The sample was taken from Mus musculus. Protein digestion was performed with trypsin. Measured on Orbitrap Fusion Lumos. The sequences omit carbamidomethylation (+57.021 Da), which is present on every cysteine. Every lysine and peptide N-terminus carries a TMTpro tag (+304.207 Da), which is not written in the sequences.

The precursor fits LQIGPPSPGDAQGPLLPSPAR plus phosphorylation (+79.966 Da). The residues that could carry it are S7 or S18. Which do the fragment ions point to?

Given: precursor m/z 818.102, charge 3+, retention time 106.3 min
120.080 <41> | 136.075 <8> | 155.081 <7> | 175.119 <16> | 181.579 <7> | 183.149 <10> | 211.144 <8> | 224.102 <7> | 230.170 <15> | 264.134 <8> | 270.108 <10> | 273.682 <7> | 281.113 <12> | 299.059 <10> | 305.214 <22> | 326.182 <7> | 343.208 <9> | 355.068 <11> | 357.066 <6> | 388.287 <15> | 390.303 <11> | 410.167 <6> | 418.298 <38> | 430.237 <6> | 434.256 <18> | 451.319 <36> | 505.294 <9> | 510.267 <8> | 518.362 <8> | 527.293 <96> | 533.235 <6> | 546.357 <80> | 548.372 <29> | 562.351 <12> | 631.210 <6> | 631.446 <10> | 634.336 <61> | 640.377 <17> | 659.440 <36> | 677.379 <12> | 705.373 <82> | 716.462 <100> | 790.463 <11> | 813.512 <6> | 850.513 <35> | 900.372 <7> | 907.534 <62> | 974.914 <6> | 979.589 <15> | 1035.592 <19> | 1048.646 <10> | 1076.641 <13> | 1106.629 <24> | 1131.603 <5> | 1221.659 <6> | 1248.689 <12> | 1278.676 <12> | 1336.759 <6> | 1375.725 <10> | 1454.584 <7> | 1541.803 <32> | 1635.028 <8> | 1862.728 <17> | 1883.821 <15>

S7 is the site: LQIGPPS(+79.97)PGDAQGPLLPSPAR. On the basis of y5+ at 527.293, y8+ at 850.513 and y9+ at 907.534, the site that fits is S7, not S18.

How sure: 99%
Fragment matches:
* 155.08 = int. GP
* 175.12 = y1+
* 183.15 = int. PL-CO
* 211.14 = int. PL
* 270.11 = int. PGD
* 305.21 = cleaved tag
* 326.18 = y3-NH3+
* 343.21 = y3+
* 390.30 = a1+
* 418.30 = b1+
* 430.24 = y4+
* 510.27 = y5-NH3+
* 518.36 = a2+
* 527.29 = y5+
* 546.36 = b2+
* 631.21 = int. PPS(+79.97)PGD
* 631.45 = a3+
* 640.38 = y6+
* 659.44 = b3+
* 716.46 = b4+
* 813.51 = b5+
* 850.51 = y8+
* 907.53 = y9+
* 979.59 = b7-H3PO4+
* 1035.59 = y10+
* 1076.64 = b8-H3PO4+
* 1106.63 = y11+
* 1221.66 = y12+
* 1248.69 = b10-H3PO4+
* 1278.68 = y13+
* 1375.73 = y14+
* 1541.80 = y16-H3PO4+